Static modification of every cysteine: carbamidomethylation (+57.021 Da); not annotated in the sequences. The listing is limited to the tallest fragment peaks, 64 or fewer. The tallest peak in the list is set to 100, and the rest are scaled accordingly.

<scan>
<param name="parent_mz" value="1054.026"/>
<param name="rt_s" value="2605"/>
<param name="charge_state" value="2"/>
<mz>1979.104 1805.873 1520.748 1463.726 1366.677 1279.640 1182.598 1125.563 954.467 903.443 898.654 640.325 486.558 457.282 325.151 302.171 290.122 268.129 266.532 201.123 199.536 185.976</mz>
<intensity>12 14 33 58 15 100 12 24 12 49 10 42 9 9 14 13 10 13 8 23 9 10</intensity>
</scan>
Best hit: SITPSTGPSPGPSGTFNSLFR, probable
Formula: C93H143N25O31 | Theoretical neutral mass: 2106.0382 Da | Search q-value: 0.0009 | Protein: Putative heat shock protein (CTHT_0042100, G0SAF6) | Position in protein: 10-30 | Specificity: one end was not made by the enzyme
Peak assignments:
mz,ion
201.12,b2
302.17,b3
640.33,y12 2+
903.44,y18 2+
1125.56,y10
1182.60,y11
1279.64,y12
1366.68,y13
1463.73,y14
1520.75,y15
1805.87,y18

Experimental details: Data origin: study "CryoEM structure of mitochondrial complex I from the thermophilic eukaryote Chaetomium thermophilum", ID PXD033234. Organism(s): Thermochaetoides thermophila. Conditions of this sample: material: purified mitochondrial complex I. Digestion was done with trypsin. Peptides were fragmented with HCD and the spectra were recorded on Orbitrap Fusion Lumos.